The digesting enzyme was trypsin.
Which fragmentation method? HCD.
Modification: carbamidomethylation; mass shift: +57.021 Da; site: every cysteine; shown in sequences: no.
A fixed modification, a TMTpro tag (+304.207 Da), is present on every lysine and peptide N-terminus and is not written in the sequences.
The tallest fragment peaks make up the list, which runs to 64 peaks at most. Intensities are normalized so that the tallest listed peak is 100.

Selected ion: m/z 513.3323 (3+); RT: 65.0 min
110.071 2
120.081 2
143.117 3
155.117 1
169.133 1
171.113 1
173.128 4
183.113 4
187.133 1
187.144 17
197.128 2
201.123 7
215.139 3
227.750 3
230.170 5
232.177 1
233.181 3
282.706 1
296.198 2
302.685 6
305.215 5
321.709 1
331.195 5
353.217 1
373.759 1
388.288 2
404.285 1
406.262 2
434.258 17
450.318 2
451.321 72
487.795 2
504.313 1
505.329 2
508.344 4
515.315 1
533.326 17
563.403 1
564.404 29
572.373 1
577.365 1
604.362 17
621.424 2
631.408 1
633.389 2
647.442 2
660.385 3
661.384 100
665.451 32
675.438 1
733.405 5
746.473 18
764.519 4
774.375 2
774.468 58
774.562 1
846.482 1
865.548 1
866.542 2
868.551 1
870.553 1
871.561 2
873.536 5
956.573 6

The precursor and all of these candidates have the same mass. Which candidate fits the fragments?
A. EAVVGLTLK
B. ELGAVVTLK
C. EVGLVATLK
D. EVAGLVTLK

D

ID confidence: 0.99
Assigned peaks: {"int. VA-28": 143.117, "int. VA": 171.113, "int. VT-28": 173.128, "int. VT-18": 183.113, "int. TL-28": 187.144, "int. TL-18": 197.128, "int. VT": 201.123, "int. TL": 215.139, "y2^2+": 282.706, "intact tag": 305.215, "y4-18^2+": 373.759, "a1": 406.262, "b1": 434.258, "y1": 451.321, "a2": 505.329, "b2-18": 515.315, "b2": 533.326, "y2": 564.404, "b3": 604.362, "a4": 633.389, "y3-18": 647.442, "b4": 661.384, "y3": 665.451, "a5": 746.473, "y4": 764.519, "b5": 774.468, "b6": 873.536, "b7-18": 956.573}